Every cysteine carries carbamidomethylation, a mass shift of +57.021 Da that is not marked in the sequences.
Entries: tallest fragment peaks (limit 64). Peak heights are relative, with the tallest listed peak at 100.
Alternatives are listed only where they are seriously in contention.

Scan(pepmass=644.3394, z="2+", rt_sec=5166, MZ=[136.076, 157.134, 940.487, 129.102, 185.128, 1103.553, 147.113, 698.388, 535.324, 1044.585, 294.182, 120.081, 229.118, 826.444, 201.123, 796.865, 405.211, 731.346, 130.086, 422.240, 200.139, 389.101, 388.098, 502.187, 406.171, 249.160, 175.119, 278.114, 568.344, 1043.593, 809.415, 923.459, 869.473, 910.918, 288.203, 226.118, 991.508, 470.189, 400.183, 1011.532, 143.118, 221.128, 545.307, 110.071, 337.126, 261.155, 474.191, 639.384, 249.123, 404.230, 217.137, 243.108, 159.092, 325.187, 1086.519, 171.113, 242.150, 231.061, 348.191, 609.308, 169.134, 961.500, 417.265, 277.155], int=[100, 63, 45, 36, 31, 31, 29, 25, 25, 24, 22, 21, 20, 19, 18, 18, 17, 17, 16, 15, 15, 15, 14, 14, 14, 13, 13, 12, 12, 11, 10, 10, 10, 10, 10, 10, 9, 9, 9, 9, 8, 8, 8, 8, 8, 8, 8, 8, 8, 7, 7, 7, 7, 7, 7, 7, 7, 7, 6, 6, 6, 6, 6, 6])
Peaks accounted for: 147.11 = y1 +K | 294.18 = y2 +F | 422.24 = y3 +Q | 535.32 = y4 +L | 698.39 = y5 +Y | 826.44 = y6 +Q | 940.49 = y7 +N | 1103.55 = y8 +Y | 185.13 = b2 +AL | 348.19 = b3 +Y | 129.10 = y1-H2O | 130.09 = y1-NH3 | 277.16 = y2-NH3 | 404.23 = y3-H2O | 405.21 = y3-NH3 | 809.42 = y6-NH3 | 923.46 = y7-NH3 | 1086.52 = y8-NH3 | 157.13 = a2 | 242.15 = int. LQ | 243.11 = int. NQ | 278.11 = int. YN | 406.17 = int. YNQ | 120.08 = F immonium | 136.08 = Y immonium
Candidate: ALYNQYLQFK
Est. probability: 99%
PTMs: none; Chemical formula: C62H90N14O16; Theoretical neutral mass: 1286.6659 Da; From protein: Dystonin (Dst, Q91ZU6); Protein positions: 308-317; Stretches of unproven order: A1-L2

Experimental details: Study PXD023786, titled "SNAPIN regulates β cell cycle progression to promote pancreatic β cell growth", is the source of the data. The sample analysed here came from Mus musculus. Sample details: strain: Min6; material: pancreatic beta cell line cells; treatment: anti-Flag pull-down; extract: Flag immunoprecipitation eluate. The proteins had been digested by trypsin. MS instrument: Orbitrap Fusion Lumos | fragmentation: HCD.